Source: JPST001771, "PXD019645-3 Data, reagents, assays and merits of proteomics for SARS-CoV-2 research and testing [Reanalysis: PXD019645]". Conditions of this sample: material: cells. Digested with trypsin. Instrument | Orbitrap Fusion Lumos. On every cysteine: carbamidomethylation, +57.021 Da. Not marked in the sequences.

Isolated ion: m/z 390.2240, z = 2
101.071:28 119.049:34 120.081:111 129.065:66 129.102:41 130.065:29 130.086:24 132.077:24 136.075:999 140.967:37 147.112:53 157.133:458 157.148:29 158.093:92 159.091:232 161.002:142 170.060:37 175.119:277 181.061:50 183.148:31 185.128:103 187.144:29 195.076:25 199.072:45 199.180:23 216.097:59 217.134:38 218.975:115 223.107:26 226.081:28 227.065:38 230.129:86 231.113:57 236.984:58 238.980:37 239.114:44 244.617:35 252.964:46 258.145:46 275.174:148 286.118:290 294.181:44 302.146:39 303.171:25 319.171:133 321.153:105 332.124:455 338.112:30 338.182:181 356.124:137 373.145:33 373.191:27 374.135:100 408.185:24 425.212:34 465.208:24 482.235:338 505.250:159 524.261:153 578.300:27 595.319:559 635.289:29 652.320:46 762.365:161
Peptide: AILGSYR (98%)
PTMs: none | Precursor mass error: -0.4 ppm | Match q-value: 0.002 | Observed mass: 778.433 Da | Residues the ladder does not order: A1-I2
Peak identities: 136.075 [immonium Y] | 157.133 [a2] | 158.093 [y1-NH3] | 175.119 [y1] | 185.128 [b2] | 258.145 [int. LGS] | 321.153 [y2-NH3] | 338.182 [y2] | 408.185 [y3-NH3] | 425.212 [y3] | 465.208 [y4-NH3] | 482.235 [y4] | 595.319 [y5]